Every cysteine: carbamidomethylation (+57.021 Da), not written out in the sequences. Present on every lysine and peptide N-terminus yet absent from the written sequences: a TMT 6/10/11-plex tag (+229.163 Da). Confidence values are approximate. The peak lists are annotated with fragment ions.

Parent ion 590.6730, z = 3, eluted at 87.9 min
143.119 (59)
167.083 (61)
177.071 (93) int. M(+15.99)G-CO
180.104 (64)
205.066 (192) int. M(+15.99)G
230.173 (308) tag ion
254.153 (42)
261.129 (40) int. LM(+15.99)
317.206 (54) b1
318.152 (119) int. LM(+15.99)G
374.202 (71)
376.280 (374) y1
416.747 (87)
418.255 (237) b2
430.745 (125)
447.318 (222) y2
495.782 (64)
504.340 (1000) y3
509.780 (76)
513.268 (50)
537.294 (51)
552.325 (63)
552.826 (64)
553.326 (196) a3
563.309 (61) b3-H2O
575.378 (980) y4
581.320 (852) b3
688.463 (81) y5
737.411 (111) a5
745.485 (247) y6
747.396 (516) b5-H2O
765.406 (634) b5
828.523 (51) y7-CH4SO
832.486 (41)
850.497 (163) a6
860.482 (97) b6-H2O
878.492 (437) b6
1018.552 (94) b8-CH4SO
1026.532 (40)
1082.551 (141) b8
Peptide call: STYPSLM(+15.99)GLAGAK (99%)
Modifications: oxidation on M7 | Molecular formula: C73[13C]8H134N16[15N]2O23S | Intensity explained: 88% | Bond coverage: 11 of 12 | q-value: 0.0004 | Source protein: Farnesyl diphosphate synthase (Dhaf_3491, B8FQ48) | Residues: 242-254 | Observed mass: 1768.997 Da

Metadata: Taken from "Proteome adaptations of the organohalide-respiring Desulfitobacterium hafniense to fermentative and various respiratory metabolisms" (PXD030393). Species of origin: Desulfitobacterium hafniense DCB-2. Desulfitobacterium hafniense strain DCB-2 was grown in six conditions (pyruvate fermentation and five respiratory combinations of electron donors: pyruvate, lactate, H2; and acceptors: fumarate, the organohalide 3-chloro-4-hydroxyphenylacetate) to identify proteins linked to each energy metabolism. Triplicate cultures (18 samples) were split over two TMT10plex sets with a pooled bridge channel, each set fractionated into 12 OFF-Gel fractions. Conditions of this sample: strain: DCB-2; material: cells; extract: OFF-Gel peptide fraction; fraction: 12. The digest was prepared with trypsin. Measured on Orbitrap Fusion Lumos (HCD).